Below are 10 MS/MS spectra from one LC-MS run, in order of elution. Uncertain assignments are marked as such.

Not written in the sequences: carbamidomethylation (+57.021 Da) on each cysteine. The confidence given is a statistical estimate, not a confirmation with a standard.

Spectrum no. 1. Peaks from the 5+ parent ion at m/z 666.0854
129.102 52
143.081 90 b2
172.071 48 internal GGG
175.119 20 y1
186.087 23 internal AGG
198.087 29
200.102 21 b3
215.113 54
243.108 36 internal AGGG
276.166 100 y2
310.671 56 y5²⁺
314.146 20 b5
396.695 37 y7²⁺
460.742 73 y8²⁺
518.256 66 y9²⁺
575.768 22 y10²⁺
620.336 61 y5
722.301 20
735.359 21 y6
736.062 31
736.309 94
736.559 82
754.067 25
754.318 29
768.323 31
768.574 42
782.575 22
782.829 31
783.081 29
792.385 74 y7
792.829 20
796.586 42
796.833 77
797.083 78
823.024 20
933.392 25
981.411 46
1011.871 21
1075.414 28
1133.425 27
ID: AAGGGAGSSEDDAQSRRDEQDDDDKGDSKETR isolated at M+1 - 0.50; or AAGGGAGSSEDDAQ[Deamidated]SRRDEQDDDDKGDSKETR - 0.20; or AAGGGAGSSEDDAQSRRDEQ[Deamidated]DDDDKGDSKETR - 0.20

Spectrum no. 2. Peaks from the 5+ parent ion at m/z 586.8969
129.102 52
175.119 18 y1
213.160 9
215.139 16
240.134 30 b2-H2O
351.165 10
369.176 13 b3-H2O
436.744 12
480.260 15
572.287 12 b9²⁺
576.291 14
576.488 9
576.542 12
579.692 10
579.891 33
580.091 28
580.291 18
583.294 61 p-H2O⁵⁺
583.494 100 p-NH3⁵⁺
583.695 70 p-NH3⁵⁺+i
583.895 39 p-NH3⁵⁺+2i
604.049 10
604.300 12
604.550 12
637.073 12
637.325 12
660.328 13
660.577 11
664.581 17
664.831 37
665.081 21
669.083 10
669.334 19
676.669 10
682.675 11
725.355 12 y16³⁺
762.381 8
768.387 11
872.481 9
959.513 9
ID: EKELEKEQEQEREKEREKDRER - 0.60; or anything else - 0.40

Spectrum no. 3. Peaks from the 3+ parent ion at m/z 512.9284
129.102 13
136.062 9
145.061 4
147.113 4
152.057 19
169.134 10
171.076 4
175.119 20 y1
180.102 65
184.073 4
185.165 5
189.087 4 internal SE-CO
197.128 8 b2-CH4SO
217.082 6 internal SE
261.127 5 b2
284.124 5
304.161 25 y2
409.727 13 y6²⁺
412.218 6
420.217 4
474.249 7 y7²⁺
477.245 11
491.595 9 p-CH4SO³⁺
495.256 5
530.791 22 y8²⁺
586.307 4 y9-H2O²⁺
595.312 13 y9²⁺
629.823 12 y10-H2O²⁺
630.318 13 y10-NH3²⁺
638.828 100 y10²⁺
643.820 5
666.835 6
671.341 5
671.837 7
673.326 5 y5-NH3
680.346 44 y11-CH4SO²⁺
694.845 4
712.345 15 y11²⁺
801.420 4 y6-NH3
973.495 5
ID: LM[Oxidation]SELEKTREER - 0.99

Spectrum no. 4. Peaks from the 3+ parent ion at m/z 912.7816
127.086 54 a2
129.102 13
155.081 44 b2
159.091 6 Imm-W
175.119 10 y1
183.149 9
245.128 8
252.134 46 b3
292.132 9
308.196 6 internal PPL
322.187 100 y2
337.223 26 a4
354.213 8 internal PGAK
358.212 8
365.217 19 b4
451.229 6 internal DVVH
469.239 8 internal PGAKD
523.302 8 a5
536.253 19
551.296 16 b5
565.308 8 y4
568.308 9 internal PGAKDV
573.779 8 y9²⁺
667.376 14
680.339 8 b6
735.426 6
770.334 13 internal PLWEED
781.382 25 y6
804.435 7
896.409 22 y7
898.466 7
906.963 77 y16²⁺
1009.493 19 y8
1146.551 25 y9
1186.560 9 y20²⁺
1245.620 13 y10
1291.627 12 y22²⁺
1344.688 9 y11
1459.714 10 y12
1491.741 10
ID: GPPLWEEDPGAKDVVHLDSEKDFR - 0.99

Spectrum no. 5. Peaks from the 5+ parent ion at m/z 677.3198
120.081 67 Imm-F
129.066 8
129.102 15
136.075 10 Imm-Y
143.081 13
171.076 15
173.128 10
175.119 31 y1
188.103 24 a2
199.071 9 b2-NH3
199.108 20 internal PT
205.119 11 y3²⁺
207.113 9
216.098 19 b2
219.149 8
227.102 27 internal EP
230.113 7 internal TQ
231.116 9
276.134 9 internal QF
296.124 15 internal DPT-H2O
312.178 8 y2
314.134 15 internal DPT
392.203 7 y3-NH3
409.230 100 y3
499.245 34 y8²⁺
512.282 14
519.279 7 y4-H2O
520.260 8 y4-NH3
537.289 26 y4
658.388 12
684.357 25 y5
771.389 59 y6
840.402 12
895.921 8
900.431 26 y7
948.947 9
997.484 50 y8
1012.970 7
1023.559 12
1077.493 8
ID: NTQFVFCHYVVSRDPTAFSEPESFQPHR - 0.90

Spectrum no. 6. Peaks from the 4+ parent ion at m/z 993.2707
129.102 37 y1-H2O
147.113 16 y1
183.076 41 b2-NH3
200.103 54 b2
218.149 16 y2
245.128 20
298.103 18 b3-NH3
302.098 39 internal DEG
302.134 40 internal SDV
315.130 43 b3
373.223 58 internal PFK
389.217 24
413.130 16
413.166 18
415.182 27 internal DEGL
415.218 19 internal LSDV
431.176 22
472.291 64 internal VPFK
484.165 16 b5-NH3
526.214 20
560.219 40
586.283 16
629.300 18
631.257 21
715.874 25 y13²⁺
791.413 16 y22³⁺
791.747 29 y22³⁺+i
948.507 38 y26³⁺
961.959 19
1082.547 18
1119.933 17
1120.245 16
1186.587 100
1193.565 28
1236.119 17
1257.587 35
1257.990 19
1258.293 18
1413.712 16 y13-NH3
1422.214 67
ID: AQDEGLLSDVVPFKVPGKDTVTKDNGIRPSSLEQMAK - 0.60; or anything else - 0.40

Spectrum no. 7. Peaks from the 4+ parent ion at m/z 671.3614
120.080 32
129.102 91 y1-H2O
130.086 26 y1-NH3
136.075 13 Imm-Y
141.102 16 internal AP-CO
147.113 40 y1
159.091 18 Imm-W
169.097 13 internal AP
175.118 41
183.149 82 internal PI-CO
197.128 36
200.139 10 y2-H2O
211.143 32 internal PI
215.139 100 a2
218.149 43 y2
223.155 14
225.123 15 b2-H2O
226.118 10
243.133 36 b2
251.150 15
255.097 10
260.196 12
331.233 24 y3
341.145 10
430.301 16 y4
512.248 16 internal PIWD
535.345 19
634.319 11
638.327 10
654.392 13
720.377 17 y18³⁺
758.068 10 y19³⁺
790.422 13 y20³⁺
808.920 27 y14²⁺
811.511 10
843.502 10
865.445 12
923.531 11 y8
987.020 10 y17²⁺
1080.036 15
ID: Q[Deamidated]LAPIWDKLGETYKDHENIVIAK - 0.95

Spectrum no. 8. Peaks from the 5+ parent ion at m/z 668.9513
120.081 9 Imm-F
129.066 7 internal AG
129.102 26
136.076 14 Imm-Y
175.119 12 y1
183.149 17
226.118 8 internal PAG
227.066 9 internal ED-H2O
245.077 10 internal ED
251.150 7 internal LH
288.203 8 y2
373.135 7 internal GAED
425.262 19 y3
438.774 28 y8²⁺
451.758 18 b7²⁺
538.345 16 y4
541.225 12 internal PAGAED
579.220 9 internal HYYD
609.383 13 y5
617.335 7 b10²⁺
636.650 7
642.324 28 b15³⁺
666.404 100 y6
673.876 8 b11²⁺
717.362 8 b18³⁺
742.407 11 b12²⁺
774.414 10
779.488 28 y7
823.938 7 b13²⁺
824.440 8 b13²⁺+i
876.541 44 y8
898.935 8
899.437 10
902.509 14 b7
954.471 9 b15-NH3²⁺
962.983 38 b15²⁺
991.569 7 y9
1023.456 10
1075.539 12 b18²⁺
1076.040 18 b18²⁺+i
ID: KFILREDPAYLHYYDPAGAEDPLGAIHLR - 0.99

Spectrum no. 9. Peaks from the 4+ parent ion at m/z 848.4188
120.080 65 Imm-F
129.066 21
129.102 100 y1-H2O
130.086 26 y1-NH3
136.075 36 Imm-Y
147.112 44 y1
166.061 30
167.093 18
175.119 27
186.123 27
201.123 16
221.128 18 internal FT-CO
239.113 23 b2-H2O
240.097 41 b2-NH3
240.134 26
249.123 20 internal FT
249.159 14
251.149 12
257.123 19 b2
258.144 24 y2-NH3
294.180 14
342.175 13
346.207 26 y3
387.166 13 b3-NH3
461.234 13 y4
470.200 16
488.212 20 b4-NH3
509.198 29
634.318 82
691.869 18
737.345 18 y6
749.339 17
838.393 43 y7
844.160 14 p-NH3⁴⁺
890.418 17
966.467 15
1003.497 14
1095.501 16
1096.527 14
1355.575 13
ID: QQFTEEEIYKDRDSQITAIEKTFEDAQK - 0.60; or anything else - 0.40

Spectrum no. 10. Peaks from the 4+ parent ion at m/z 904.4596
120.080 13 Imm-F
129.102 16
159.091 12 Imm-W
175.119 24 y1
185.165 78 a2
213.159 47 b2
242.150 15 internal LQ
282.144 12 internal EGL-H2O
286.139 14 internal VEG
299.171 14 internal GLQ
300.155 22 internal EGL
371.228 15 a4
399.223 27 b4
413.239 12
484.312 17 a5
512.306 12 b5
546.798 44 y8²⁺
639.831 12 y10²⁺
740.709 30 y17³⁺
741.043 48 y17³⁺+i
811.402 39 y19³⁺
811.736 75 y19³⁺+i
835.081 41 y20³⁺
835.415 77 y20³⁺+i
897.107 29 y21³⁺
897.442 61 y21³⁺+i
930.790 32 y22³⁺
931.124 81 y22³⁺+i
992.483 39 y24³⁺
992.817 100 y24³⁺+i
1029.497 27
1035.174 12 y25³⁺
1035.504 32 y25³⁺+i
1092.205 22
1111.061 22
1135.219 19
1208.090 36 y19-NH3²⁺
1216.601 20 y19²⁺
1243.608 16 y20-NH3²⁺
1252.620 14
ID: LVEGLQGQTWAPDWVEELREADRQKEQTFR - 0.90

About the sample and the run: This one is from Homo sapiens. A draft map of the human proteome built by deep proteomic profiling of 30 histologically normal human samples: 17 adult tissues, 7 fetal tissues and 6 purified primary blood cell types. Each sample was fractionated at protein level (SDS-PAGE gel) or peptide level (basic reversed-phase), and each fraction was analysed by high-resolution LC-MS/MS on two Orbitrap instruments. Conditions of this sample: clinical group: histologically normal; time: fetal; material: liver; extract: basic reversed-phase peptide fractionation; method: basic reversed-phase fractionation, LTQ Orbitrap Elite; fraction: 25. Protein digestion was performed with trypsin. Fragmented by HCD.